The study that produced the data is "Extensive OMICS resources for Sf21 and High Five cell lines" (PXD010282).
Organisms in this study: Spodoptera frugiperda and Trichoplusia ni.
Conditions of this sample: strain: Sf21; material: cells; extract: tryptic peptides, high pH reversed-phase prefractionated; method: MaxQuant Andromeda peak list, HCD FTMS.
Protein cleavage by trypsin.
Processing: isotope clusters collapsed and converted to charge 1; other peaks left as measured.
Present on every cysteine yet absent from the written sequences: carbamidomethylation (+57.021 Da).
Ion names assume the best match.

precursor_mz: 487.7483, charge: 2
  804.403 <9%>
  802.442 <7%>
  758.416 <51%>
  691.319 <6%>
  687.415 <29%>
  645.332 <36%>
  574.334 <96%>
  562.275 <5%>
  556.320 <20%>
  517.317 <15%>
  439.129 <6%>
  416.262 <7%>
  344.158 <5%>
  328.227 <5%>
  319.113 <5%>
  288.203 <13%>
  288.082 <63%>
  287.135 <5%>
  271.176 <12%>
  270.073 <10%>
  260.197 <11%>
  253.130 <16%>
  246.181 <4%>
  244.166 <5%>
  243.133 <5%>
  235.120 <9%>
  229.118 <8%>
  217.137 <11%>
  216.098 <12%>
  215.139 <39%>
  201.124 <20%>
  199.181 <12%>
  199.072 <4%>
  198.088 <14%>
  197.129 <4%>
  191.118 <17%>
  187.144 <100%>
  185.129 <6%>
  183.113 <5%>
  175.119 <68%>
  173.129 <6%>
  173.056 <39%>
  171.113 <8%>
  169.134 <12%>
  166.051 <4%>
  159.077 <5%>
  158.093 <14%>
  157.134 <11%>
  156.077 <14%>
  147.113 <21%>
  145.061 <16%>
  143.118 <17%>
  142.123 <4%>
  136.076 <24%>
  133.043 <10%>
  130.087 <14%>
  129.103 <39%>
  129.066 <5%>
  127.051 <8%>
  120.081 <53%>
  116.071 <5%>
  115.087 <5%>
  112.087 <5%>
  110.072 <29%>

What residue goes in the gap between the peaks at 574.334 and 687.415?
Between the peaks lies a gap of 113.081, matching leucine or isoleucine (L/I), for which the residue mass is 113.084.

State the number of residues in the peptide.
The peptide has 9 residues.

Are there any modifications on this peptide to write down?
Nope.

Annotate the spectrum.
175.119: y1 +R
288.203: y2 +L
416.262: y3 +Q
574.334: y5 +GT
687.415: y6 +L
802.442: y7 +D
173.056: b2 +DG
288.082: b3 +D
158.093: y1-NH3
271.176: y2-NH3
556.320: y5-H2O
270.073: b3-H2O
145.061: a2
287.135: int. GTQ
112.087: Imm-R-NH3

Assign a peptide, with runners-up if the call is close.
DGDLGTQLR
Estimated confidence: very high, 99%
Other contenders: n/a